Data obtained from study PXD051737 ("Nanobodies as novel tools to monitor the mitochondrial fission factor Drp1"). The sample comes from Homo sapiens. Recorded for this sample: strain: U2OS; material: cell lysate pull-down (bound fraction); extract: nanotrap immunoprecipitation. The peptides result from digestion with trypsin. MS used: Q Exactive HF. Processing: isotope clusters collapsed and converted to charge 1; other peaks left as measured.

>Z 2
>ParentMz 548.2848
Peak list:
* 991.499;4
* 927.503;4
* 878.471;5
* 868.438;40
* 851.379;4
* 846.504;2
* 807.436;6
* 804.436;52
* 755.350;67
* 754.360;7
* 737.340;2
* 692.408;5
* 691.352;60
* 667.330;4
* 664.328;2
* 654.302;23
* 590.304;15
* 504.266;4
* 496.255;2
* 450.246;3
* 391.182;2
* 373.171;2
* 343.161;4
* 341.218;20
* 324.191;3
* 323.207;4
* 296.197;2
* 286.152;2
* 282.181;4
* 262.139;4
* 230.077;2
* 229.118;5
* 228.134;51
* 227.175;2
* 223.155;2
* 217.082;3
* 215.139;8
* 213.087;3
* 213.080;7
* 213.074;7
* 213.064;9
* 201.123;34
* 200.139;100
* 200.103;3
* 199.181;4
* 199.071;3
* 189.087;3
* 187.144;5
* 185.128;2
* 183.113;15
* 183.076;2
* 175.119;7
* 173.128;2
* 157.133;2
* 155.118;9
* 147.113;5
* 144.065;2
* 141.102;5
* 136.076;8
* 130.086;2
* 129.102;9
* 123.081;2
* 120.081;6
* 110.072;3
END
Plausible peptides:
* NLITGM(+15.99)FQR - 99%
Modifications: oxidation on M6; Formula: C47H78N14O14S; Theoretical neutral mass: 1094.5543 Da; Error: +0.7 ppm; Explained intensity: 69%; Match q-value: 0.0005; Protein: Elongation factor 1-gamma (EEF1G, P26641); Taxon: Homo sapiens; Termini: one end was not made by the enzyme; Stretches of unproven order: N1-L2, G5-M6, F7-Q8
Peak assignments: {"imm F": 120.08, "y1": 175.12, "internal IT-CO": 187.14, "internal LI-CO": 199.18, "a2": 200.14, "internal IT": 215.14, "internal LI": 227.18, "b2": 228.13, "y2-NH3": 286.15, "b3-H2O": 323.21, "b3-NH3": 324.19, "b3": 341.22, "y3": 450.25, "y5-CH4SO": 590.30, "y5": 654.30, "y6-CH4SO": 691.35, "y6-H2O": 737.34, "y6": 755.35, "y7-CH4SO": 804.44, "y7": 868.44}